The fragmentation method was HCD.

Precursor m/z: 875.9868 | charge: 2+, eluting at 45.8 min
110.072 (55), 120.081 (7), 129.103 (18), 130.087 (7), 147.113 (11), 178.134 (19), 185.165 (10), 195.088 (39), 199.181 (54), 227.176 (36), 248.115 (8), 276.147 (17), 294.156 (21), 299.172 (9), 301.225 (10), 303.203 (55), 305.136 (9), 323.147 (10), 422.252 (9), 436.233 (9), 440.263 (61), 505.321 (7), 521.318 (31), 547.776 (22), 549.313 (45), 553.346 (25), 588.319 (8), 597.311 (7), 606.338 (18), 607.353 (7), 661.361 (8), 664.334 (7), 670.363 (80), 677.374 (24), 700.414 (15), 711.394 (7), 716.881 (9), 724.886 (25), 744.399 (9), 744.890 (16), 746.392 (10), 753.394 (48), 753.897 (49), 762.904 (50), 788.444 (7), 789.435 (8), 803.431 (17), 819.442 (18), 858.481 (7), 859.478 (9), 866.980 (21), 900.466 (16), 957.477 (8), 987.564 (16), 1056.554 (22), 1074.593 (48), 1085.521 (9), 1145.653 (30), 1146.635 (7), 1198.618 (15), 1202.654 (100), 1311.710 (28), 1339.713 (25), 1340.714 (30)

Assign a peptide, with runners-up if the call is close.
LIGQHGASLSSFLHGVK, probability 0.99

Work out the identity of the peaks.
147.113 is y1 +K | 303.203 is y3 +GV | 440.263 is y4 +H | 553.346 is y5 +L | 700.414 is y6 +F | 987.564 is y9 +LSS | 1074.593 is y10 +S | 1202.654 is y12 +GA | 1339.713 is y13 +H | 670.363 is y13(2+) | 762.904 is y15(2+) +GQ | 819.442 is y16(2+) +I | 227.176 is b2 +LI | 549.313 is b5 +GQH | 606.338 is b6 +G | 677.374 is b7 +A | 1198.618 is b12 | 1311.710 is b13 +L | 724.886 is b14(2+) +H | 753.394 is b15(2+) +G | 129.103 is y1-H2O | 130.087 is y1-NH3 | 422.252 is y4-H2O | 661.361 is y13-H2O(2+) | 753.897 is y15-H2O(2+) | 746.392 is b8-H2O | 859.478 is b9-H2O | 744.399 is b15-H2O(2+) | 744.890 is b15-NH3(2+) | 199.181 is a2 | 521.318 is a5 | 866.980 is precursor-H2O(2+) | 195.088 is internal HG | 294.156 is internal HGV | 299.172 is internal IGQ | 323.147 is internal GQH | 436.233 is internal IGQH | 110.072 is imm. H | 120.081 is imm. F | 1340.714 is y13 isotope

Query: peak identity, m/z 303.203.
At m/z 303.203: y3, corresponding to the last 3 residues (GVK), charge 1+.

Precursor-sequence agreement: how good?
Calculation gives m/z 875.9836, hence an error of +3.7 ppm.

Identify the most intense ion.
m/z: 1202.654 | Ion: y12 | Description: the last 12 residues (GASLSSFLHGVK), charge 1+

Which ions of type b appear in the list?
b2, b5, b6, b7, b12, b13, b14 and b15.